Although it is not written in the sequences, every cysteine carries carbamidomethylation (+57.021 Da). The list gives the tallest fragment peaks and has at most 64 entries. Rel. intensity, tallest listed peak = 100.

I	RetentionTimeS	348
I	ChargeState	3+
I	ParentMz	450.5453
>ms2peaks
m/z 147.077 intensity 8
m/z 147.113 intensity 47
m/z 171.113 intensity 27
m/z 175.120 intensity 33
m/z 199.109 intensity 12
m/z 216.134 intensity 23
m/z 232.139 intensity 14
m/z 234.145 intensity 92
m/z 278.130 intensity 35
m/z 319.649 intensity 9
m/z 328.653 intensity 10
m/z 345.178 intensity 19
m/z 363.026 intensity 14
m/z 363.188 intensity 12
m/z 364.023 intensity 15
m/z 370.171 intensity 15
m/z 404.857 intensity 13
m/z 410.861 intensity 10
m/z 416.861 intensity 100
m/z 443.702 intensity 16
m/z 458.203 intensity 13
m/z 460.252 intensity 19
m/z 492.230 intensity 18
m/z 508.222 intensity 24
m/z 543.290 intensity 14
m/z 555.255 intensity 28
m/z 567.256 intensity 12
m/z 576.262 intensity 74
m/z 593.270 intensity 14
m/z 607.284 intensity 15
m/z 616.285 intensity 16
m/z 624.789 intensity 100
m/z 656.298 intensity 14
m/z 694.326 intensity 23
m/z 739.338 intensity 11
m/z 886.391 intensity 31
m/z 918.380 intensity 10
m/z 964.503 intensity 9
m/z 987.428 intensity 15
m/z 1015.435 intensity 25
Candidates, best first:
1. TPGREDTTEESK - 99%
Elemental formula: C53H88N16O25; Theoretical neutral mass: 1348.6107 Da; Mass error: +2.5 ppm; Matched intensity: 67%; Bonds covered: 7 of 11; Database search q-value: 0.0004; Observed mass: 1348.614 Da; Order taken from the database: G3-D6
Explained peaks: 416.861 (y(11)³⁺) | 624.789 (y(11)²⁺) | 234.145 (y(2)) | 576.262 (y(10)²⁺) | 147.113 (y(1)) | 555.255 (PGRED internal) | 171.113 (a(2)) | 216.134 (y(2)-H2O) | 694.326 (y(6)) | 345.178 (y(3)-H2O) | 492.230 (y(4)) | 987.428 (b(9)) | 370.171 (b(7)-H2O²⁺) | 656.298 (b(6)) | 458.203 (GRED internal) | 567.256 (y(10)-H2O²⁺) | 363.188 (y(3)) | 199.109 (b(2)) | 739.338 (b(7)-H2O) | 328.653 (b(6)²⁺) | 319.649 (b(6)-H2O²⁺)

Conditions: Cleaved with trypsin. Recorded with HCD fragmentation (instrument: Orbitrap Exploris 240).